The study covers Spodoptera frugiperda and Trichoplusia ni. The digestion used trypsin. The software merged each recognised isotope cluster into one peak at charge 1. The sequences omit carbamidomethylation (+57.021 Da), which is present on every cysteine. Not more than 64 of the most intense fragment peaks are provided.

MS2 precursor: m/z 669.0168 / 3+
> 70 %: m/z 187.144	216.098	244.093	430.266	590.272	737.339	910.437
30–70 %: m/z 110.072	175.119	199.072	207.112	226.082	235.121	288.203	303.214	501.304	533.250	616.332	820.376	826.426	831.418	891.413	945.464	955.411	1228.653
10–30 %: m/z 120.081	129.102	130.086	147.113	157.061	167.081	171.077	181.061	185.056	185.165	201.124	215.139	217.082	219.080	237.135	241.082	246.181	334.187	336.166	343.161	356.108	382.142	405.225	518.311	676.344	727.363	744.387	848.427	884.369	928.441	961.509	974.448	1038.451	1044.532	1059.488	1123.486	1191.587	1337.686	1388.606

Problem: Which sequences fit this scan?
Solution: NEVTPHVALVNSQDAPSVK
Posterior probability: 99%
Other candidates: n/a

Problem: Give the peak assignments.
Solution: 430.266 [y4]; 216.098 [a2]; 244.093 [b2]; 501.304 [y5]; 945.464 [y9]; 831.418 [y8]; 616.332 [y6]; 226.082 [b2-H2O]; 1228.653 [y12]; 110.072 [imm. H]; 147.113 [y1]; 848.427 [b8]; 343.161 [b3]; 1044.532 [y10]; 518.311 [int. PHVAL]; 129.102 [y1-H2O]; 961.509 [b9]; 928.441 [y9-NH3]; 405.225 [int. PHVA]; 744.387 [y7]; 727.363 [y7-NH3]; 336.166 [int. TPH]; 130.086 [y1-NH3]; 334.187 [int. PHV]; 246.181 [y2]

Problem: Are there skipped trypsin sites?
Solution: None were missed.